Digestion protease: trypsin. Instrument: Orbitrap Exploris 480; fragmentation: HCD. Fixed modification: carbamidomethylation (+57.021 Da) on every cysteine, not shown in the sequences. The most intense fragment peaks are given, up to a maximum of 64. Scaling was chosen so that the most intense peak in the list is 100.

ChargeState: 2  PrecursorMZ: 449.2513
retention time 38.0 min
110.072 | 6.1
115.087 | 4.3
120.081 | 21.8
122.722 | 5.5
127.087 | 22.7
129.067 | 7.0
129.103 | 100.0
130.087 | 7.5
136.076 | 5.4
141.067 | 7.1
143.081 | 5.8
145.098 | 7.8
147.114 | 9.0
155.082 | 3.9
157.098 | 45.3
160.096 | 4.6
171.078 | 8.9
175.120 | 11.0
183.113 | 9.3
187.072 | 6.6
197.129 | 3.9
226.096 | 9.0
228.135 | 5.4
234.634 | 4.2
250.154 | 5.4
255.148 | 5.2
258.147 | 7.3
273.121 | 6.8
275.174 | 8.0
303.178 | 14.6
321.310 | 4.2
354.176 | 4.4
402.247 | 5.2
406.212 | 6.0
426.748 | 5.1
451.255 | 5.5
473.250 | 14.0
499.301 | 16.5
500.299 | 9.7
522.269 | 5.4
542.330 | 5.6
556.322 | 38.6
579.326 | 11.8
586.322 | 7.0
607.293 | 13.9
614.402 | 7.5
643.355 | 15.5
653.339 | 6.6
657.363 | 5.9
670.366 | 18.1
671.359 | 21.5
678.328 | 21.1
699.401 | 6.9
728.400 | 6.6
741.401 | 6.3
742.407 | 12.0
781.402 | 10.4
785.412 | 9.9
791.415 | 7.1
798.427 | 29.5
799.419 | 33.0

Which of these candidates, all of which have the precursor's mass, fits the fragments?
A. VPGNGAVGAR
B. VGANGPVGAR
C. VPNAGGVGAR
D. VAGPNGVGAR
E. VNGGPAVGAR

B fits best.

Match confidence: near certain, 99%
Ion assignments:
129.103	a2+
157.098	b2+
556.322	y6+
798.427	y9+
127.087	internal GP-CO
670.366	y7+
499.301	y5+
303.178	y3+
175.120	y1+
781.402	y9-NH3+
129.067	internal GA
653.339	y7-NH3+
741.401	y8+
228.135	b3+
250.154	y5++
402.247	y4+
197.129	internal PV
155.082	internal GP